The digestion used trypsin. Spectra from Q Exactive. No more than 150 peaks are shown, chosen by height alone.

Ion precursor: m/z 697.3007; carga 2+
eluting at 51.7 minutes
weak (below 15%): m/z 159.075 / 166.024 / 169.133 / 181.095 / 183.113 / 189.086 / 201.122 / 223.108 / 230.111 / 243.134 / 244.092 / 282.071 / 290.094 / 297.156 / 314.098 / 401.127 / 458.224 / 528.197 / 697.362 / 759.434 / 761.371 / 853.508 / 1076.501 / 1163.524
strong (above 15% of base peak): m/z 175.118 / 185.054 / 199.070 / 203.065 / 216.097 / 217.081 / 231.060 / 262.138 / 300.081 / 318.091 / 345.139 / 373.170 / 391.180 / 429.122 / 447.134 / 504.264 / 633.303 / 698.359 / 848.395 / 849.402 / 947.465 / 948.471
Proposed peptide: DDSEVSQEIEDK (near certain)
PTMs: none; Elemental formula: C55H88N14O28; Monoisotopic mass: 1392.5892 Da; Mass error: -1.7 ppm; Explained intensity: 80%; Bond coverage: 9 of 11; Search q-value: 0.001; Measured neutral mass: 1392.587 Da; Order not shown by the fragments: D11-K12
Assignments: 189.086 int. SE-CO, 199.070 int. SE-H2O, 203.065 a2, 216.097 int. SQ, 217.081 int. SE, 231.060 b2, 243.134 int. EI, 262.138 y2, 290.094 a3, 300.081 b3-H2O, 318.091 b3, 345.139 int. SQE, 373.170 y3-H2O, 391.180 y3, 429.122 b4-H2O, 447.134 b4, 458.224 int. SQEI, 504.264 y4, 528.197 b5-H2O, 633.303 y5, 761.371 y6, 848.395 y7, 849.402 y7 isotope, 947.465 y8, 948.471 y8 isotope, 1076.501 y9, 1163.524 y10